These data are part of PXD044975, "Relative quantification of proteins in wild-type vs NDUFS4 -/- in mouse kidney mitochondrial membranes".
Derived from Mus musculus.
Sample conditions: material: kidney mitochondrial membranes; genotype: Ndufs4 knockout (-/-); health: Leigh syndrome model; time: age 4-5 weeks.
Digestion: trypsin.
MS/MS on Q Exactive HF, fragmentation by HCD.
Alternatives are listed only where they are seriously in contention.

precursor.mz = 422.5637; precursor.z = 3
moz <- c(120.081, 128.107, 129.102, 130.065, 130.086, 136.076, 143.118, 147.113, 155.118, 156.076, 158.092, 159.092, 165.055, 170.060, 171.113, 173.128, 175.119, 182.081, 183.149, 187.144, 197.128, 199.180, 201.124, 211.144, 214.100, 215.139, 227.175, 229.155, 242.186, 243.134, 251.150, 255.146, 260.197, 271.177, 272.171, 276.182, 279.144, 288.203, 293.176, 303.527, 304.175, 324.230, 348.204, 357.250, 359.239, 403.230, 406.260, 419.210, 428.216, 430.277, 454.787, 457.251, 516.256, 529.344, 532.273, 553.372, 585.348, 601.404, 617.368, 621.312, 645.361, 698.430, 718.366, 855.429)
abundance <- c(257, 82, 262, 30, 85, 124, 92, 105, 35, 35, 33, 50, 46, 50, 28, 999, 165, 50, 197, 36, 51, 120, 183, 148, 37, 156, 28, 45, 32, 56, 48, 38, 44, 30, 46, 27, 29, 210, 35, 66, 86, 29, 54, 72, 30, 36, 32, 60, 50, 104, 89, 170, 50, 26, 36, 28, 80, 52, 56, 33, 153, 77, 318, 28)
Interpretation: TVPLHPYWPR [confident, 99%]
Formula: C62H88N16O13
Monoisotopic mass: 1264.6717 Da
Mass error: -1.9 ppm
Intensity explained: 36%
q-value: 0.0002
From protein: 3-beta-hydroxysteroid-Delta(8),Delta(7)-isomerase (Ebp, P70245)
Matched peaks: 173.13 a2, 718.37 y5, 201.12 b2, 175.12 y1, 136.08 Y immonium, 348.20 internal PLH, 159.09 W immonium, 428.22 y6 2+, 272.17 y2, 255.15 y2-NH3, 621.31 y4, 158.09 y1-NH3, 855.43 y6